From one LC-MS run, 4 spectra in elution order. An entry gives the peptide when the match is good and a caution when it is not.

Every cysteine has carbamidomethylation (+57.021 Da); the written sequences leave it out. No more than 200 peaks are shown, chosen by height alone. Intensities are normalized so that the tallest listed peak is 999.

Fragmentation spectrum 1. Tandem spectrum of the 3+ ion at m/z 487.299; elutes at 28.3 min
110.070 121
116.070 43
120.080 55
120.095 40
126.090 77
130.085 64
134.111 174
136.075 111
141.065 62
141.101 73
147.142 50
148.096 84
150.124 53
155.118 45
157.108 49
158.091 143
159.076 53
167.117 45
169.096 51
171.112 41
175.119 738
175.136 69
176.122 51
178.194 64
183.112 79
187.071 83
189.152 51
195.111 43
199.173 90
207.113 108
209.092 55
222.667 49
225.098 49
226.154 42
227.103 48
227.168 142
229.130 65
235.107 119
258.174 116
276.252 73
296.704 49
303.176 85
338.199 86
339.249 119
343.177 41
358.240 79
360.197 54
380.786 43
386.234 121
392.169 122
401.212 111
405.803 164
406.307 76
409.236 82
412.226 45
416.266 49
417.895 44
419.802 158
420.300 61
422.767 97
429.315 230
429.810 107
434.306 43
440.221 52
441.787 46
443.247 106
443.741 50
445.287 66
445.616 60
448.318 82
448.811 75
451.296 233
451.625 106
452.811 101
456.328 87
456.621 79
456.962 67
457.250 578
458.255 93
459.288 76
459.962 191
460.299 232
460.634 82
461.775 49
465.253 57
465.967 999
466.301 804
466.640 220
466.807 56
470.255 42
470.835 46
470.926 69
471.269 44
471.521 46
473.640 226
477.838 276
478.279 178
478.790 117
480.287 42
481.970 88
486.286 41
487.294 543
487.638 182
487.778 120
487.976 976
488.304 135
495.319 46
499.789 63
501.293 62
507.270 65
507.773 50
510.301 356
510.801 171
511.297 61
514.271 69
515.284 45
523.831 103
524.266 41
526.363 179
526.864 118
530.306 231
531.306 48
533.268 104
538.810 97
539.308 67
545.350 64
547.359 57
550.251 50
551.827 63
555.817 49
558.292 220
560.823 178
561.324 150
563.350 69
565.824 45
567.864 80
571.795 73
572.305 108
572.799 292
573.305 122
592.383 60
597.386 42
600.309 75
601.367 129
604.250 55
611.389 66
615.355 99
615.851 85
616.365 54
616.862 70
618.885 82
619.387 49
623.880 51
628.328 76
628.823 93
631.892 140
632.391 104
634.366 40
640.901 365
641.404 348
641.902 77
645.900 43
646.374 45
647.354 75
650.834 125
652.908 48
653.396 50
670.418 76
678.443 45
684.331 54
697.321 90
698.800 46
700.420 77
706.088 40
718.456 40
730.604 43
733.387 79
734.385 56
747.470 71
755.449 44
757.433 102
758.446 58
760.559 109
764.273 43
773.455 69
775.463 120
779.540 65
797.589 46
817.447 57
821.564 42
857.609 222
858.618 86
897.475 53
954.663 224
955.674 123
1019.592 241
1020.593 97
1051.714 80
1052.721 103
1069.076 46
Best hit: (+32.06)-M(+15.99)K(+32.06)TPFGK(+32.06)TPGQR
How sure: 0.90
Share of listed intensity explained: 32%
Residues whose order the peaks leave open: none
Labelled peaks: 465.97 [p-CH4SO^3]; 466.30 [p-CH4SO^3 iso1]; 175.12 [y1]; 457.25 [y4]; 640.90 [y11^2]; 510.30 [y9^2]; 641.40 [y11^2 iso1]; 1019.59 [y9]; 466.64 [p-CH4SO^3 iso2]; 558.29 [y5]; 560.82 [y10^2]; 510.80 [y9^2 iso1]; 561.32 [y10^2 iso1]; 158.09 [y1-NH3]; 631.89 [y11-H2O^2]; 775.46 [y7]; 632.39 [y11-H2O^2 iso1]; 1020.59 [y9 iso1]; 458.26 [y4 iso1]; 303.18 [y2]; 641.90 [y11^2 iso2]; 276.25 [b2-CH4SO]; 563.35 [int PFGK(+32.06)T]; 229.13 [y4^2]; 551.83 [y10-H2O^2]; 501.29 [y9-H2O^2]; 758.45 [y7-NH3]; 120.08 [immonium F]; 360.20 [y3]; 440.22 [y4-NH3]; 176.12 [y1 iso1]; 157.11 [y1-H2O]; 461.78 [y8^2]; 678.44 [b6-CH4SO]; 343.18 [y3-NH3]; 718.46 [y6]

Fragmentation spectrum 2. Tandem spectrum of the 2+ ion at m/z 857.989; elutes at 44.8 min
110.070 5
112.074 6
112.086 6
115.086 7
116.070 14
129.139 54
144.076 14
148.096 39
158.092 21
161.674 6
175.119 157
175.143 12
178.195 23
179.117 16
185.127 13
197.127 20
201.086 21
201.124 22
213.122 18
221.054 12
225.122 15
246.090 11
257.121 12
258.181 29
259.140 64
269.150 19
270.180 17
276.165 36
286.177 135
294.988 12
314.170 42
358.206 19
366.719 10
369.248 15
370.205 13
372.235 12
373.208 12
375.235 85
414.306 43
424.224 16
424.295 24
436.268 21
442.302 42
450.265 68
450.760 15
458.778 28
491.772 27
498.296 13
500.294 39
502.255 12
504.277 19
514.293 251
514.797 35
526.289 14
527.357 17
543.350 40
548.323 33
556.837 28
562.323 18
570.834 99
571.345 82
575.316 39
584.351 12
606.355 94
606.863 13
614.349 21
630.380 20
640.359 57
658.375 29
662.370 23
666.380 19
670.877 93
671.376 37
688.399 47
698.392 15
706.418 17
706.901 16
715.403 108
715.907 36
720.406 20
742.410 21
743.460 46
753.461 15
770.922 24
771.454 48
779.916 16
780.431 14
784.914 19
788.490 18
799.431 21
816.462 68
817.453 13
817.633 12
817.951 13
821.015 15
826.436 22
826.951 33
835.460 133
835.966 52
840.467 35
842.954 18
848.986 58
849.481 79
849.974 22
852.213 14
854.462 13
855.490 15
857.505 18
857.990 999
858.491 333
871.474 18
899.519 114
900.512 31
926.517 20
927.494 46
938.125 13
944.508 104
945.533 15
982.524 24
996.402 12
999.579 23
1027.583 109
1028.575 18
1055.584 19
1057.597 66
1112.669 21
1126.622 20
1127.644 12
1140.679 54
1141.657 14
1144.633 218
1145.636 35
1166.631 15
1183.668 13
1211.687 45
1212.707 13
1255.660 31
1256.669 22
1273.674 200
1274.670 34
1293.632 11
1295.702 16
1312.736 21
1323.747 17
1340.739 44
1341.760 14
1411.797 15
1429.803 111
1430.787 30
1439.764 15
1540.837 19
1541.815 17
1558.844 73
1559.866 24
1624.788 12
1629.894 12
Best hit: (+28.03)-KEK(+28.03)ESLQQLAEVTR
How sure: 0.80
Next best: K(+28.03)EK(+28.03)ESLQQLAEVTR 0.10
The peaks do not settle the modification site.
Labelled peaks under the best match: 857.99 [p^2]; 858.49 [p^2 iso1]; 514.29 [b8^2]; 1144.63 [y10]; 1273.67 [y11]; 175.12 [y1]; 286.18 [b2]; 899.52 [b7]; 1429.80 [y12]; 1027.58 [b8]; 715.40 [y12^2]; 944.51 [y8]; 570.83 [b9^2]; 606.36 [b10^2]; 670.88 [b11^2]; 375.24 [y3]; 571.35 [b4]; 849.48 [p-NH3^2]; 1558.84 [y13]; 816.46 [y7]; 450.27 [b7^2]; 1057.60 [y9]; 259.14 [y2-NH3]; 848.99 [p-H2O^2]; 640.36 [b5-H2O]; 129.14 [a1]; 1140.68 [b9]; 771.45 [b6]; 688.40 [y6]; 927.49 [y8-NH3]; 1211.69 [b10]; 1340.74 [b11]; 414.31 [a3]; 442.30 [b3]; 314.17 [int LAE]; 543.35 [a4]; 575.32 [y5]; 671.38 [b11^2 iso1]; 276.17 [y2]; 715.91 [y12^2 iso1]; 1145.64 [y10 iso1]; 514.80 [b8^2 iso1]; 1274.67 [y11 iso1]; 1255.66 [y11-H2O]; 258.18 [a2]; 658.38 [b5]; 770.92 [b13^2]; 424.30 [b3-H2O]; 999.58 [a8]; 662.37 [b11-NH3^2]; 201.12 [int SL]; 1256.67 [y11-H2O iso1]; 158.09 [y1-NH3]; 201.09 [int AE]; 1112.67 [a9]; 799.43 [y7-NH3]; 720.41 [b12^2]; 630.38 [a5]; 926.52 [y8-H2O]; 1126.62 [y10-H2O]; 269.15 [b2-NH3]; 504.28 [y4]; 1540.84 [b13]; 358.21 [y3-NH3]; 562.32 [b9-NH3^2]; 1541.82 [y13-NH3]; 706.90 [y12-NH3^2]; 779.92 [y13^2]; 753.46 [b6-H2O]; 1411.80 [y12-H2O]; 185.13 [int LA]; 373.21 [int K(+28.03)ES]; 112.09 [immonium R-NH3]

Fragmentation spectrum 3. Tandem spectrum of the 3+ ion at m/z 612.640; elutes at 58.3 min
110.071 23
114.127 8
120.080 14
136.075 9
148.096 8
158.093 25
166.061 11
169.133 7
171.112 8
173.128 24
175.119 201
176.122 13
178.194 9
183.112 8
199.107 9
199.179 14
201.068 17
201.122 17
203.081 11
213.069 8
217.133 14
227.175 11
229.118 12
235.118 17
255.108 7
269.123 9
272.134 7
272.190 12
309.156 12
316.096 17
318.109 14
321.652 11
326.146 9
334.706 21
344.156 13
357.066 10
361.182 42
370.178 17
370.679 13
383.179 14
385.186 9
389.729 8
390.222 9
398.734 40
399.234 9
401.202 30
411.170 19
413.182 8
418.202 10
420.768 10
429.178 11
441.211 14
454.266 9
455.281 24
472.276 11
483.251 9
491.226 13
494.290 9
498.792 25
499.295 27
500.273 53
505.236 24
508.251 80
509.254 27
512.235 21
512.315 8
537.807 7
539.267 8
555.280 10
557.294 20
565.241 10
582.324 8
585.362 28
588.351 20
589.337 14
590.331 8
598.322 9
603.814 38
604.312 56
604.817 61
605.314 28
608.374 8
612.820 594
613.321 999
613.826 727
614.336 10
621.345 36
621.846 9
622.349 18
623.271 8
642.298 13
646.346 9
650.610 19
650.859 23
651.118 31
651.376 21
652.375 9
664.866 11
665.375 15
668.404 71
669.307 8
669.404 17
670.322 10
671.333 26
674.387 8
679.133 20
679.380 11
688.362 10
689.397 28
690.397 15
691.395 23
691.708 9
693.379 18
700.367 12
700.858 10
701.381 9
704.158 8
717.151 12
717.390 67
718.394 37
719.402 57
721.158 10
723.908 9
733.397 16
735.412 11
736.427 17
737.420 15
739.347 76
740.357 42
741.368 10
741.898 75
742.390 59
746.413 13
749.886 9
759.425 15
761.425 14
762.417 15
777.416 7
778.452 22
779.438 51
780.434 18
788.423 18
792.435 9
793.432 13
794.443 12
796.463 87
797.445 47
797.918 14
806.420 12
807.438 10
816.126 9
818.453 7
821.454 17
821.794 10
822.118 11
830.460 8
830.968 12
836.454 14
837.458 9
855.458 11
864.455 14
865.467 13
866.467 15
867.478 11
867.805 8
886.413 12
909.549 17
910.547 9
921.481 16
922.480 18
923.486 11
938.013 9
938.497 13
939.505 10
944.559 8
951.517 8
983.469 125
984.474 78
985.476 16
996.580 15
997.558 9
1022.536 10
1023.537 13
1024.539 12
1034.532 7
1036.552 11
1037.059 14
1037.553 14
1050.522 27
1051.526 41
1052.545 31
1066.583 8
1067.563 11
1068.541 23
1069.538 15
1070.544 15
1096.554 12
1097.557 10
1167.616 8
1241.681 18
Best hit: (+28.03)-AEPTQNALPFPHSAGDR
How sure: 0.90
Share of listed intensity explained: 13%
Residues whose order the peaks leave open: A1-E2, P3-Q5, N6-A7, A14-D16
Labelled peaks: 175.12 [y1]; 983.47 [y9]; 984.47 [y9 iso1]; 739.35 [y7]; 740.36 [y7 iso1]; 158.09 [y1-NH3]; 505.24 [y5]; 110.07 [immonium H]; 370.18 [y7^2]; 201.12 [a2]; 985.48 [y9 iso2]; 441.21 [int PTQN]; 120.08 [immonium F]; 344.16 [int TQN]; 642.30 [y6]; 176.12 [y1 iso1]; 370.68 [y7^2 iso1]; 886.41 [y8]; 229.12 [b2]; 1096.55 [y10]; 321.65 [y6^2]; 418.20 [y4]; 555.28 [b5]; 1097.56 [y10 iso1]; 700.86 [b13-H2O^2]; 326.15 [int TQN-H2O]; 272.13 [y2-H2O]

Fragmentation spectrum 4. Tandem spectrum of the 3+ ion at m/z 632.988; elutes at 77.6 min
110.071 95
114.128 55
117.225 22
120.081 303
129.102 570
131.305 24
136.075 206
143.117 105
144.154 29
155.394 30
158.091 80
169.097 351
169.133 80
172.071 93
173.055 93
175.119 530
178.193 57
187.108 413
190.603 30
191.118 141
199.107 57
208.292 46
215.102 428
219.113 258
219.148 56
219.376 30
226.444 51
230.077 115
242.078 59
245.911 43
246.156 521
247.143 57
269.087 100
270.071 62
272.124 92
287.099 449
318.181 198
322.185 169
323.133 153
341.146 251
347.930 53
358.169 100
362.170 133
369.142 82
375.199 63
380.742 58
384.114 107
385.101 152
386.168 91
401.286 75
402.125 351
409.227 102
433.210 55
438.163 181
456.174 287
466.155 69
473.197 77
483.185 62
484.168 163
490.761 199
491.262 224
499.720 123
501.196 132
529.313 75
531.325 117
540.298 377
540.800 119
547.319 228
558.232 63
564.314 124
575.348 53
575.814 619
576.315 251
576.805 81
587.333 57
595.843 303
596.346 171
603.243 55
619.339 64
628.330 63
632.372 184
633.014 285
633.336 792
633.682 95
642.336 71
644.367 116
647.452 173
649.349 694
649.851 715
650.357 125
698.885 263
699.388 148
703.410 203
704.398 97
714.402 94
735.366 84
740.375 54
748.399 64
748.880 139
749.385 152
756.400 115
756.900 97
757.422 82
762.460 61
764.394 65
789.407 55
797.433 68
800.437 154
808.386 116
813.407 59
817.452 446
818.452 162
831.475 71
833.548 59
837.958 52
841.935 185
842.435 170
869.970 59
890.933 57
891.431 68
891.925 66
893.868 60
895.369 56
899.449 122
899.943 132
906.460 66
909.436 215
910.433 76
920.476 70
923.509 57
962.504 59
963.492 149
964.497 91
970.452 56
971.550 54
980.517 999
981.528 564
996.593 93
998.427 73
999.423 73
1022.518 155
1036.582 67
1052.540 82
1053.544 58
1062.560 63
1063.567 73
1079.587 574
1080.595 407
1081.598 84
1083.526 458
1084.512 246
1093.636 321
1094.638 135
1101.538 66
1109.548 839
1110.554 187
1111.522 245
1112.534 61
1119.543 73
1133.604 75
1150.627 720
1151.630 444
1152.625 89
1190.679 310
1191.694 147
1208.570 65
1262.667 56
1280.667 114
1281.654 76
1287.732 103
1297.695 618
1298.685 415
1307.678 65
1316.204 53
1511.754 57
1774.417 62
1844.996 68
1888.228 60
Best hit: VDGNDVFAVYNATK(+28.03)EAR
How sure: 0.90
Share of listed intensity explained: 55%
Residues whose order the peaks leave open: A12-T13
Labelled peaks: 980.52 [y8]; 1150.63 [y10]; 649.85 [y11^2 iso1]; 649.35 [y11^2]; 575.81 [y10^2]; 1297.70 [y11]; 1079.59 [y9]; 981.53 [y8 iso1]; 175.12 [y1]; 246.16 [y2]; 287.10 [int DGN]; 817.45 [y7]; 1151.63 [y10 iso1]; 215.10 [b2]; 187.11 [a2]; 1080.60 [y9 iso1]; 540.30 [y9^2]; 402.13 [int DGND]; 120.08 [immonium F]; 698.89 [y12^2]; 219.11 [int FA]; 576.32 [y10^2 iso1]; 491.26 [y8^2 iso1]; 136.08 [immonium Y]; 703.41 [y6]; 490.76 [y8^2]; 318.18 [int VFA]; 841.94 [y15^2]; 842.44 [y15^2 iso1]; 484.17 [b5-NH3]; 818.45 [y7 iso1]; 800.44 [y7-NH3]; 963.49 [y8-NH3]; 699.39 [y12^2 iso1]; 191.12 [int FA-CO]; 362.17 [int DVF]; 899.94 [y16^2 iso1]; 501.20 [b5]; 650.36 [y11^2 iso2]; 899.45 [y16^2]; 540.80 [y9^2 iso1]; 531.33 [y4]; 230.08 [int ND]; 756.40 [y13^2]; 1280.67 [y11-NH3]; 409.23 [y7^2]; 358.17 [y3-NH3]; 756.90 [y13^2 iso1]; 172.07 [int GN]; 173.06 [int DG]; 272.12 [b3]; 386.17 [b4]; 964.50 [y8-NH3 iso1]; 1152.63 [y10 iso2]; 1081.60 [y9 iso2]; 369.14 [b4-NH3]; 158.09 [y1-NH3]; 473.20 [a5]; 1133.60 [y10-NH3]; 1063.57 [y9-NH3 iso1]; 891.43 [y16-NH3^2 iso1]; 891.93 [y16-NH3^2 iso2]; 375.20 [y3]; 1062.56 [y9-NH3]; 483.19 [b5-H2O]; 962.50 [y8-H2O]; 890.93 [y16-NH3^2]; 247.14 [int VF]; 219.15 [int VF-CO]; 433.21 [int DVFA]

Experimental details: Organism of origin: Mus musculus. Conditions of this sample: strain: C57BL/6; material: primary cortical neurons (embryonic, 7 days in vitro); medium: neurobasal medium with B27; extract: N-terminal peptide enrichment (TAILS); fraction: fraction 2. Digestion of the proteins employed trypsin. The mass spectrometer used was LTQ Orbitrap, with HCD as the fragmentation method.